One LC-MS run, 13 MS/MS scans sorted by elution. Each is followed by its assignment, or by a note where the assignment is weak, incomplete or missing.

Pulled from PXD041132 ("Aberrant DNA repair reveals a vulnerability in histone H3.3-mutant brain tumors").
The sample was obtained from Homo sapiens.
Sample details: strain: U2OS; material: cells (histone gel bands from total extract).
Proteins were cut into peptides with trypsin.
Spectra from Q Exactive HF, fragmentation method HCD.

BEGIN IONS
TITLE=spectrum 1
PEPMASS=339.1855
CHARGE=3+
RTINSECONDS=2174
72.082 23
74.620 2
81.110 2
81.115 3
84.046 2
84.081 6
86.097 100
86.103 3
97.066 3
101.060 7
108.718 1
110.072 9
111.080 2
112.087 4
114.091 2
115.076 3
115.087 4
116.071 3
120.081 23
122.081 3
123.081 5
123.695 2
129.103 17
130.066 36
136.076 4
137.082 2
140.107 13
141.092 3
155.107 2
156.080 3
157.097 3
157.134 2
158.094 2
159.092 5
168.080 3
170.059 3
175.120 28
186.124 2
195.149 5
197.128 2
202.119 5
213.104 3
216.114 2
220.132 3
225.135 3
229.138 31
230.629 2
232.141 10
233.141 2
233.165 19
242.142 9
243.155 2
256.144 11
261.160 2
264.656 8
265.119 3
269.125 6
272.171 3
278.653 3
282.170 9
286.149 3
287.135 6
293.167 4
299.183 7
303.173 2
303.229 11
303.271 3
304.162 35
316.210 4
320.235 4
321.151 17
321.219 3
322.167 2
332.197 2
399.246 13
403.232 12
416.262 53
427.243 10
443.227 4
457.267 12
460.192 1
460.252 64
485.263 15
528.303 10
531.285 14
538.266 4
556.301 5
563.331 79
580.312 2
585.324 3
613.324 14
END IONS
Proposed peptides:
* AR[Methyl]GWAGVER (prob. 85%)
From protein: UPF0696 protein C11orf68 (C11orf68, Q9H3H3)
Position in protein: 28-36
Matched peaks:
460.252  y4
304.162  y2
175.120  y1
72.082  V immonium
485.263  b4
531.285  y5
613.324  b6
403.232  y3
457.267  a4
528.303  a5
299.183  b3
287.135  y2-NH3
556.301  b5
159.092  W immonium
202.119  y3++
112.087  R-NH3 immonium
443.227  y4-NH3
585.324  a6
225.135  b2-NH3
286.149  y2-H2O
278.653  b5++
141.092  b3-H2O++
158.094  y1-NH3
84.046  E-H2O immonium
230.629  y4++

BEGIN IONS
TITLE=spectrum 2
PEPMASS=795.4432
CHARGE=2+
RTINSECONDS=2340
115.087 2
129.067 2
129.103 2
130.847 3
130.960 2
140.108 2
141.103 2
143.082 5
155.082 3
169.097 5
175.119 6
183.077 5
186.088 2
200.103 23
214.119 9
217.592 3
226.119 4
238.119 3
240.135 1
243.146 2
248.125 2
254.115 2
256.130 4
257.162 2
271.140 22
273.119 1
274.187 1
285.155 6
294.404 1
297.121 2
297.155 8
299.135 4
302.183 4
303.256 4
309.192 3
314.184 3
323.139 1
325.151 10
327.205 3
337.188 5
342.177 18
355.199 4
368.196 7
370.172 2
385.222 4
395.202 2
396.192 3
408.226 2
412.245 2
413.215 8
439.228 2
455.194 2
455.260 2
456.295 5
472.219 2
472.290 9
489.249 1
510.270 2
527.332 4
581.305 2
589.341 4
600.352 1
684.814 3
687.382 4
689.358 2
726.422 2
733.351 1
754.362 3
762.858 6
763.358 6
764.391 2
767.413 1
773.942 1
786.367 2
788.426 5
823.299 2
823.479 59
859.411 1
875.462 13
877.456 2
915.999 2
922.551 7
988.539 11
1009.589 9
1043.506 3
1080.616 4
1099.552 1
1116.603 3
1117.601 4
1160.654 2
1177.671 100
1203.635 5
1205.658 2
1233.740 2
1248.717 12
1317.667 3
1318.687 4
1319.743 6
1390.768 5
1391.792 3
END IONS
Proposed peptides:
* AQAAAPASVPAQAPK[Propionyl]R (prob. 90%)
From protein: Large ribosomal subunit protein eL29 (RPL29, P47914)
Position in protein: 135-150
Matched peaks:
1177.671  y11
823.479  y7
200.103  b2
271.140  b3
342.177  b4
1248.717  y12
325.151  b4-NH3
214.119  internal AAA
1009.589  y9
413.215  b5
297.155  internal PAQ
368.196  internal PAQA
922.551  y8
175.119  y1
1319.743  y13
456.295  y3
1390.768  y14
169.097  internal AP
183.077  b2-NH3
143.082  internal AA
385.222  a5
589.341  y11++
1080.616  y10
687.382  y14-NH3++
256.130  internal PAS
527.332  y4
355.199  internal PASV
238.119  internal PAS-H2O
396.192  b5-NH3
314.184  a4
115.087  internal AA-CO
1160.654  y11-NH3
254.115  b3-NH3
510.270  b6
581.305  b7
141.103  internal AP-CO
243.146  a3
395.202  b5-H2O
726.422  y6
767.413  b9
240.135  internal AAP

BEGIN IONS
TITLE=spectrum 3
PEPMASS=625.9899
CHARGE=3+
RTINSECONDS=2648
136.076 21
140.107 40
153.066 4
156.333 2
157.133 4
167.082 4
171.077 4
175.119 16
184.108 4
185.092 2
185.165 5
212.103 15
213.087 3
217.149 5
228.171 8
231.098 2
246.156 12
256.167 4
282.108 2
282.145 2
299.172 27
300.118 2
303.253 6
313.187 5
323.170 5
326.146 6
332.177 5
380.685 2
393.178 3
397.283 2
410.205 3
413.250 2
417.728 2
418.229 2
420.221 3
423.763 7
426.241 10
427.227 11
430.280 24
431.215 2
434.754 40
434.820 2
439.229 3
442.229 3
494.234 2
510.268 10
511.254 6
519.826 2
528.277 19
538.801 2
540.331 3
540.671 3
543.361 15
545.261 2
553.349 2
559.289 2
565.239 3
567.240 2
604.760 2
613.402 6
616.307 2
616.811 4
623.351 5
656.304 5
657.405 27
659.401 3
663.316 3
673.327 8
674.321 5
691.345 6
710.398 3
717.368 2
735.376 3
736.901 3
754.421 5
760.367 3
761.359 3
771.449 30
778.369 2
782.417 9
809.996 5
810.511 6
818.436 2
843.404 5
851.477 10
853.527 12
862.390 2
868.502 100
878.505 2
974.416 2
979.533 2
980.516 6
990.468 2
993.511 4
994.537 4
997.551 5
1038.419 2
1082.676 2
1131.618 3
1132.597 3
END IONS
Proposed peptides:
* NK[Propionyl]QTYSTEPNNLK[Propionyl]AR (prob. 90%)
From protein: Large ribosomal subunit protein eL28 (RPL28, P46779)
Position in protein: 21-35
Matched peaks:
868.502  y7
434.754  y7++
771.449  y6
657.405  y5
299.172  b2
430.280  y3
136.076  Y immonium
528.277  b4
175.119  y1
543.361  y4
212.103  internal PN
246.156  y2
427.227  b3
851.477  y7-NH3
510.268  b4-H2O
426.241  y7-NH3++
673.327  b5-H2O
228.171  internal K[Propionyl]A-CO
511.254  b4-NH3
980.516  y8-NH3
326.146  internal PNN
691.345  b5
754.421  y6-NH3
997.551  y8
674.321  b5-NH3
623.351  internal PNNLK[Propionyl]
313.187  internal K[Propionyl]Q
256.167  internal K[Propionyl]A
184.108  internal PN-CO
213.087  internal TE-H2O
761.359  b6-NH3
760.367  b6-H2O
393.178  internal QTY
410.205  b3-NH3
439.229  internal PNNL
862.390  b7-NH3
282.145  b2-NH3
380.685  b6-H2O++
778.369  b6
413.250  y3-NH3
231.098  internal TE
431.215  b7-H2O++
990.468  b8-H2O
979.533  y8-H2O

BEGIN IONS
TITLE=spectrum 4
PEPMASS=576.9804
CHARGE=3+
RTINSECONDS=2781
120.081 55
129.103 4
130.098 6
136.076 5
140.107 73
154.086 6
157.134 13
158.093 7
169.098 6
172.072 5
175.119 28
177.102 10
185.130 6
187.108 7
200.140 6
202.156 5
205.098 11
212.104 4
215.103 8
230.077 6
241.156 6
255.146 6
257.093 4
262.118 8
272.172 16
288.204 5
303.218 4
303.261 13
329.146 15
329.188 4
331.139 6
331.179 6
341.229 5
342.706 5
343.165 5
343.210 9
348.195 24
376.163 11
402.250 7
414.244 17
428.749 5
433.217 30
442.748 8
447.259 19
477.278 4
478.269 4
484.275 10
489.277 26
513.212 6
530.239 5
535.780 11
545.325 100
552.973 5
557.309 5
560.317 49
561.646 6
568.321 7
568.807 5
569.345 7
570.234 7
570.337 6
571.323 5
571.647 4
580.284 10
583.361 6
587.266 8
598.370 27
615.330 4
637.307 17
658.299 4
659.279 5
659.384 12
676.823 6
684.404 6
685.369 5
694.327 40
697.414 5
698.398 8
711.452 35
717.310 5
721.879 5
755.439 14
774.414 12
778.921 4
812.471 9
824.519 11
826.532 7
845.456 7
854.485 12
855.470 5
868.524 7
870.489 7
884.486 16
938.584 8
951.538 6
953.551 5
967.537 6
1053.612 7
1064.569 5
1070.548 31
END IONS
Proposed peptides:
* K[Propionyl]LRETAEADVASLNR (prob. 80%)
Matched peaks:
560.317  y5
1070.548  b9
175.119  y1
489.277  y4
884.486  b7
755.439  b6
157.134  a1
774.414  y7
659.384  y6
535.780  b9++
442.748  b7++
402.250  y3
158.093  y1-NH3
845.456  y8
684.404  b5
583.361  b4
342.706  b5++
478.269  b8++

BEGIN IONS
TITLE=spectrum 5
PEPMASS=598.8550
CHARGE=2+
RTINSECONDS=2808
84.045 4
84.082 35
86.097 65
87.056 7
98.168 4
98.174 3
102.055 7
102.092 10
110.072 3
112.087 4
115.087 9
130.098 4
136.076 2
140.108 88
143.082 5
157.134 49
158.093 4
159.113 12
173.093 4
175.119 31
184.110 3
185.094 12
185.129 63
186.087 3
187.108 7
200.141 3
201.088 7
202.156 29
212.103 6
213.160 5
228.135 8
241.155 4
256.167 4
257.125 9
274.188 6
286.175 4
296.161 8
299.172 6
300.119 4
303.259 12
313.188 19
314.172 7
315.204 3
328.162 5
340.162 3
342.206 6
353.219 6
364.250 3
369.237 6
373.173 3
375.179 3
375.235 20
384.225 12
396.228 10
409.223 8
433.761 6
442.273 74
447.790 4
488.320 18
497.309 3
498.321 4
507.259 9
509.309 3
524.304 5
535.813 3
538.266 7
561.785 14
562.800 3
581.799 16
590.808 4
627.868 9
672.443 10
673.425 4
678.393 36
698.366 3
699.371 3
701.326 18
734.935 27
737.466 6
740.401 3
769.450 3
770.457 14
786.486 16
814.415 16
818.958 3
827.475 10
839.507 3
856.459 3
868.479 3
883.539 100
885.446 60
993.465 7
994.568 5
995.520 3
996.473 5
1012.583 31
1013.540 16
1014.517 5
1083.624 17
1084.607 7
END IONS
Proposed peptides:
* IAEPNK[Propionyl]LTVR (prob. 90%)
From protein: Sushi repeat-containing protein SRPX (SRPX, P78539)
Position in protein: 191-200
Matched peaks:
883.539  y7
442.273  y7++
86.097  L/I immonium
185.129  b2
157.134  a2
175.119  y1
1012.583  y8
375.235  y3
488.320  y4
1083.624  y9
786.486  y6
672.443  y5
396.228  internal PNK[Propionyl]
507.259  b5-H2O
296.161  b3-H2O
102.055  E immonium
314.172  b3
87.056  N immonium
201.088  internal AE
433.761  y7-NH3++
212.103  internal PN
274.188  y2
299.172  internal NK[Propionyl]
994.568  y8-H2O
173.093  internal AE-CO
158.093  y1-NH3
286.175  a3
84.045  E-H2O immonium
112.087  R-NH3 immonium
509.309  internal PNK[Propionyl]L
184.110  internal PN-CO

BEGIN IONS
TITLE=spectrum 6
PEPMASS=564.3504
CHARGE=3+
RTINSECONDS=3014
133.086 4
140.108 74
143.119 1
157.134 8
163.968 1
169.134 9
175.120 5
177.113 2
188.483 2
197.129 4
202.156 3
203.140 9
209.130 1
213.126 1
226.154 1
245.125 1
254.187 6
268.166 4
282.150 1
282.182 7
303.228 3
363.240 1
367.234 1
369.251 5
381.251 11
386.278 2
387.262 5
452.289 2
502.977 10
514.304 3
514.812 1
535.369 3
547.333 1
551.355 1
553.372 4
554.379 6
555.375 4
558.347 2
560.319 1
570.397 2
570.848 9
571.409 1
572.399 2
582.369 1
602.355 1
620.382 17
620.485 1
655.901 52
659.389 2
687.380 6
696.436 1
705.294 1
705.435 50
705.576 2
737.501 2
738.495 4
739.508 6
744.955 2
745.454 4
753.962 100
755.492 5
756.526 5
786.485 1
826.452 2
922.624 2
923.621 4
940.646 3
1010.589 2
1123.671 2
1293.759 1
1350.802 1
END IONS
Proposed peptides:
* K[Propionyl]PVAVLK[Propionyl]RPSQLSR (prob. 90%)
From protein: UAP56-interacting factor (FYTTD1, Q96QD9)
Position in protein: 152-165
Matched peaks:
753.962  y13++
655.901  y11++
705.435  y12++
620.382  y10++
381.251  b3
502.977  y13+++
169.134  internal PV-CO
570.848  y9++
157.134  a1
282.182  b2
687.380  y6
254.187  a2
175.120  y1
197.129  internal PV
268.166  internal PVA
745.454  y13-NH3++
514.304  y8++
452.289  b4
826.452  y7-NH3
744.955  y13-H2O++
558.347  parent-H2O+++
1123.671  y9-NH3
696.436  y12-H2O++
1293.759  y11-NH3
367.234  internal PVAV
245.125  y2-NH3
551.355  b5
363.240  b3-H2O

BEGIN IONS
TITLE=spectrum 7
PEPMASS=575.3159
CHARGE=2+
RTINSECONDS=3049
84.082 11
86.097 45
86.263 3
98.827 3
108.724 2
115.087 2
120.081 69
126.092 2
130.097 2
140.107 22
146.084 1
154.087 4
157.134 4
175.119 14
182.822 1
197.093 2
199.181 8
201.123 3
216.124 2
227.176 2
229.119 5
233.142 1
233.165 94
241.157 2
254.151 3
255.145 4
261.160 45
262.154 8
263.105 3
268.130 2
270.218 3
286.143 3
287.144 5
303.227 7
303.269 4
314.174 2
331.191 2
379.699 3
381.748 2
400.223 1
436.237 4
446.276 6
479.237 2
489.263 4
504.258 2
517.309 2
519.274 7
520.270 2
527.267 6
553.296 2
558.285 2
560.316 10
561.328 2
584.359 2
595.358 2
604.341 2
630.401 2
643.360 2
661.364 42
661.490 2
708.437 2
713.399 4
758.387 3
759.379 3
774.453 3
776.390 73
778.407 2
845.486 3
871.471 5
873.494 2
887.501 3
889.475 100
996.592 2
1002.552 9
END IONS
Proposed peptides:
* FLLDTNK[Propionyl]SR (prob. 90%)
From protein: DNA replication licensing factor MCM6 (MCM6, Q14566)
Position in protein: 191-199
Matched peaks:
889.475  y7
233.165  a2
776.390  y6
120.081  F immonium
86.097  L/I immonium
261.160  b2
661.364  y5
175.119  y1
560.316  y4
1002.552  y8
262.154  y2
199.181  internal LL-CO
446.276  y3
229.119  internal LD
758.387  y6-H2O
201.123  internal LD-CO
227.176  internal LL

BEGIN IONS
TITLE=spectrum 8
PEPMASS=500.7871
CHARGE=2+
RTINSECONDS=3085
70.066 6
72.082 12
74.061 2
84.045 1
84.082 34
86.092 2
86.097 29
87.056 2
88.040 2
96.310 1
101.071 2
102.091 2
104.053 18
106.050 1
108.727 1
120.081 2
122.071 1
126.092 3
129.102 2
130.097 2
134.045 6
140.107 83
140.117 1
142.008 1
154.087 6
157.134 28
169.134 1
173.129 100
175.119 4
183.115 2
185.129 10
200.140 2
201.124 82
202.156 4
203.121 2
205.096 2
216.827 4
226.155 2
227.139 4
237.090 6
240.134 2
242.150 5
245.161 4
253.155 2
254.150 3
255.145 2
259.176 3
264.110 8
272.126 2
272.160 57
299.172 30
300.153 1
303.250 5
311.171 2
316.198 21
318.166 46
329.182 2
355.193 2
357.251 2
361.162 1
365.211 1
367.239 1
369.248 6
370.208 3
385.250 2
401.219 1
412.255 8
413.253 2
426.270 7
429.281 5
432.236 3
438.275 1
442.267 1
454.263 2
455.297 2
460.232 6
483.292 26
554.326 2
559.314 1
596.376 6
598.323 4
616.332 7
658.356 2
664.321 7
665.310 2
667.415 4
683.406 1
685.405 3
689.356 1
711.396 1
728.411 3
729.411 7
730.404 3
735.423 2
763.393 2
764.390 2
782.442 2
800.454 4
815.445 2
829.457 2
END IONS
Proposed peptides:
* SLALGGK[Propionyl]K[Propionyl]D (prob. 90%)
From protein: Pyrroline-5-carboxylate reductase 2 (PYCR2, Q96C36)
Position in protein: 312-320
Matched peaks:
173.129  a2
201.124  b2
272.160  b3
318.166  y2
299.172  internal GGK[Propionyl]
86.097  L/I immonium
157.134  internal LA-CO
483.292  internal GGK[Propionyl]K[Propionyl]
185.129  internal LA
412.255  internal LGGK[Propionyl]
426.270  internal GK[Propionyl]K[Propionyl]
729.411  y6
616.332  y5
369.248  internal K[Propionyl]K[Propionyl]
134.045  y1
242.150  internal GK[Propionyl]
800.454  y7
598.323  y5-H2O
254.150  b3-H2O
782.442  y7-H2O
88.040  D immonium
183.115  b2-H2O
300.153  y2-H2O
683.406  b7
442.267  b5
365.211  y6++
559.314  y4

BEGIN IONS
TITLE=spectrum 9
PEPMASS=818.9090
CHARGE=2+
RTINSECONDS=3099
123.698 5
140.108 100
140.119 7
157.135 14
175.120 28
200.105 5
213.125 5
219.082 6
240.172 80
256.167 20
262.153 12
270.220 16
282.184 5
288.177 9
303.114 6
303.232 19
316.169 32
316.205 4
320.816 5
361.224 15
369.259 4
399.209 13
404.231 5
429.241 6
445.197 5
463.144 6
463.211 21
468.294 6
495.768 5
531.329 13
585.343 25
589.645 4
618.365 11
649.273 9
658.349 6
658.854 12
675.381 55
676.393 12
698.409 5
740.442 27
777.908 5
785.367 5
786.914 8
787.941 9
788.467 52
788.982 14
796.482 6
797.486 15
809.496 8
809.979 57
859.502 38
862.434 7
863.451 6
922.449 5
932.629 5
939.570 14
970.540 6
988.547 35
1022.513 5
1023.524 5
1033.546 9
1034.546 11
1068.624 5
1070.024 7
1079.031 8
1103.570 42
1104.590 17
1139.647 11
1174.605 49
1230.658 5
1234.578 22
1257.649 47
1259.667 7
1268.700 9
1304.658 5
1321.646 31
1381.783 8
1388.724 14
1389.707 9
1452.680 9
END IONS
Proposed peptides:
* K[Propionyl]MM[Oxidation]ADEALGSGLVSR (prob. 65%)
* [Propionyl]-KMM[Oxidation]ADEALGSGLVSR (prob. 25%)
From protein: Delta(3,5)-Delta(2,4)-dienoyl-CoA isomerase, mitochondrial (ECH1, Q13011)
Position in protein: 231-245
Matched peaks, assuming the first:
675.381  y7
788.467  y8
1174.605  y12
1257.649  y13-CH4SO
1103.570  y11
859.502  y9
988.547  y10
316.169  b2
1321.646  y13
175.120  y1
463.211  b3
361.224  y3
157.135  a1
399.209  b3-CH4SO
531.329  y5
262.153  y2
618.365  y6
649.273  b5
288.177  a2
1452.680  y14
786.914  parent-CH4SO++
658.349  y7-NH3
970.540  y10-H2O
445.197  b3-H2O

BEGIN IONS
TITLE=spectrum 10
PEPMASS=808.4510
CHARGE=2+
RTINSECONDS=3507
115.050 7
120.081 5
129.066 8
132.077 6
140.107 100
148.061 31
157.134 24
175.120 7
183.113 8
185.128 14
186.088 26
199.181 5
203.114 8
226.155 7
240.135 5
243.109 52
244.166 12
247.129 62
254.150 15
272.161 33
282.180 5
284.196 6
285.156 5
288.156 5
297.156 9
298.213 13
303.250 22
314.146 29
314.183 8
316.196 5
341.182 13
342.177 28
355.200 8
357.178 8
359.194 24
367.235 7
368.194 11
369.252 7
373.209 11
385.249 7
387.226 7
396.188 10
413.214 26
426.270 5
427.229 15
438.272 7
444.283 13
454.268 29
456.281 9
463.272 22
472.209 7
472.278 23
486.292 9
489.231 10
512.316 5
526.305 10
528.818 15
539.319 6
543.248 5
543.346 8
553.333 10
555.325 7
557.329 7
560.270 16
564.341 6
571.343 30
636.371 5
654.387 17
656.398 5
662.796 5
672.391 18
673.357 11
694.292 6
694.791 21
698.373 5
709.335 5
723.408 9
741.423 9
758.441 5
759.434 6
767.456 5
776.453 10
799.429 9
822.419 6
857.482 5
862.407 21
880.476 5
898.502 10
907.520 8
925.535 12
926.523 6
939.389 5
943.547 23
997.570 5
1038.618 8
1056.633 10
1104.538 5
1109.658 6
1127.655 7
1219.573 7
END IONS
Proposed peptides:
* [Propionyl]-KSSLVTSK[Propionyl]LAGGQVE (prob. 60%)
* K[Propionyl]SSLVTSK[Propionyl]LAGGQVE (prob. 30%)
From protein: Alpha-endosulfine (ENSA, O43768)
Position in protein: 107-121
Matched peaks, assuming the first:
247.129  y2
243.109  internal GGQ
272.161  b2
148.061  y1
571.343  b5
454.268  b4-H2O
314.146  internal AGGQ
342.177  internal GGQV
186.088  internal GQ
359.194  b3
157.134  a1
943.547  b8
472.278  b4
463.272  b8-H2O++
672.391  b6
654.387  b6-H2O
560.270  y6
254.150  b2-H2O
528.818  b9++
185.128  b1
341.182  b3-H2O
444.283  a4
298.213  internal K[Propionyl]L
244.166  a2
925.535  b8-H2O
373.209  internal TSK[Propionyl]
673.357  y7
553.333  b5-H2O
489.231  y5
1056.633  b9
741.423  b7-H2O
486.292  internal TSK[Propionyl]L
456.281  internal SK[Propionyl]LA
1038.618  b9-H2O
355.200  internal TSK[Propionyl]-H2O
129.066  internal AG
357.178  y3-H2O
115.050  internal GG
369.252  internal K[Propionyl]LA
472.209  y5-NH3
555.325  b10-H2O++
387.226  internal SSLV
1127.655  b10
564.341  b10++
926.523  b8-NH3
1109.658  b10-H2O
759.434  b7
285.156  internal GQV
426.270  internal K[Propionyl]LAG
288.156  internal SSL
543.248  y6-NH3
857.482  y8

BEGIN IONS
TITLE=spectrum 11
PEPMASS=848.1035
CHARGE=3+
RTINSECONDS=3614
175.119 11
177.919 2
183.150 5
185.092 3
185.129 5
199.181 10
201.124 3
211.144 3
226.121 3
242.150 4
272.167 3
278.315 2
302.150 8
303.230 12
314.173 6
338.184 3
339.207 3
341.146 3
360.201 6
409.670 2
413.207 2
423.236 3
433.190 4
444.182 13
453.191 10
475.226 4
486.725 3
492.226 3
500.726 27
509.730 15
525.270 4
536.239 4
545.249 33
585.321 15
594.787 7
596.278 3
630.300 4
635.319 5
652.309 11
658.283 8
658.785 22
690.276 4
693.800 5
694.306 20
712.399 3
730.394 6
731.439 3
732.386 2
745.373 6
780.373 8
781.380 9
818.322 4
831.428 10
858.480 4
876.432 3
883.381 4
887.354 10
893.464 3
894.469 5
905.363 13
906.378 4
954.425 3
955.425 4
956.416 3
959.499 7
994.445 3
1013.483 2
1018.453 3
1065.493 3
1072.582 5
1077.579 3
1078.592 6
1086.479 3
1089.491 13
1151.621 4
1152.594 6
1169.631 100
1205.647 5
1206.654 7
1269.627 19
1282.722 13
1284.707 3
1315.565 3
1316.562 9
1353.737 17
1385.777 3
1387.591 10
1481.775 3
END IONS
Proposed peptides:
* M[Oxidation]PSESAAQSLAVALPLQTK[Propionyl]ADANR at M+1 (prob. 90%)
From protein: Pleiotropic regulator 1 (PLRG1, O43660)
Position in protein: 117-140
Matched peaks:
1169.631  y10
1353.737  y12
585.321  y10++
1282.722  y11
905.363  b9
1089.491  b11
175.119  y1
831.428  y7
887.354  b9-H2O
959.499  y8
1152.594  y10-NH3
360.201  y3
730.394  y6
1072.582  y9
1151.621  y10-H2O
818.322  b8
690.276  b7
242.150  internal AVA
475.226  y4
1018.453  b10

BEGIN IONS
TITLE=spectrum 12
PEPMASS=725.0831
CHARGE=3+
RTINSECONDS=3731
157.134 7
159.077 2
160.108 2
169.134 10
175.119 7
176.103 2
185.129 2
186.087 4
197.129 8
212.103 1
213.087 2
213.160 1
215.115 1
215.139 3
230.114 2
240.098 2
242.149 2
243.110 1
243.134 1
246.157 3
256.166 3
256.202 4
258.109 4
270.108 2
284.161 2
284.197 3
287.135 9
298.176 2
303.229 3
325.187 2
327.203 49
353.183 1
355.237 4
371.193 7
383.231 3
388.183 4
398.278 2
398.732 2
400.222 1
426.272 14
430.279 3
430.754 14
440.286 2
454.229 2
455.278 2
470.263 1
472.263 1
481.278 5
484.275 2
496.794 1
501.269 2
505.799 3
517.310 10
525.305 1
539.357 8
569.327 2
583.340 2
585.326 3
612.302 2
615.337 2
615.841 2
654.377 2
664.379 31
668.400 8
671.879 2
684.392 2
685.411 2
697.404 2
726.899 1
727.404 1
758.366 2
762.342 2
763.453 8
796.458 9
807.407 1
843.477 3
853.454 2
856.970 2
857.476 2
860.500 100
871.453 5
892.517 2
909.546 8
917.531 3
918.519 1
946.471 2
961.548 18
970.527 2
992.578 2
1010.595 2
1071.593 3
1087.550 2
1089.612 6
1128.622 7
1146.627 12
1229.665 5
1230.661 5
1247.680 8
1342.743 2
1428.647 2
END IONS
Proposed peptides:
* ALLQELQRWAGPLPATHLR at M+3 (prob. 45%)
Matched peaks:
426.272  b4
796.458  b7
668.400  b6
157.134  a2
175.119  y1
185.129  b2
398.278  a4

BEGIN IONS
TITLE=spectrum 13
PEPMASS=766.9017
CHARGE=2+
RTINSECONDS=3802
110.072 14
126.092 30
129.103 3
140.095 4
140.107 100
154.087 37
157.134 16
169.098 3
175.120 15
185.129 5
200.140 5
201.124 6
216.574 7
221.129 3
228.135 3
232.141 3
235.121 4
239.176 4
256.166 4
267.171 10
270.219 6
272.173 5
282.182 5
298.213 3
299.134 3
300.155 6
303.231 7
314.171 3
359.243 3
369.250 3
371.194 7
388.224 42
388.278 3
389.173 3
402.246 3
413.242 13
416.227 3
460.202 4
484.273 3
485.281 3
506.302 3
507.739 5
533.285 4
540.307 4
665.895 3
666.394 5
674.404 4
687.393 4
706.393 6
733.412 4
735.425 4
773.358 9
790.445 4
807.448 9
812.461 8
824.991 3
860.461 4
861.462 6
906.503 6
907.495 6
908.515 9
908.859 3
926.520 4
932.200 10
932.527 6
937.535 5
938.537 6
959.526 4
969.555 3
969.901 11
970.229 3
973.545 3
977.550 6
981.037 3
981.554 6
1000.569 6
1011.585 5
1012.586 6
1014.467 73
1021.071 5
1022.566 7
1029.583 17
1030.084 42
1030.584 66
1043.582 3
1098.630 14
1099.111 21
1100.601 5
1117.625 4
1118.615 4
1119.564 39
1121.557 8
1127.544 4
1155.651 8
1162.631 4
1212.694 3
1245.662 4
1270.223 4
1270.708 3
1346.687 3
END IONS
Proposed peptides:
* DIK[Propionyl]PDNFLMGIGR at M+1 (prob. 30%)
Matched peaks:
1119.564  y10
175.120  y1
413.242  b3
907.495  y8
201.124  a2
533.285  y5
232.141  y2
402.246  y4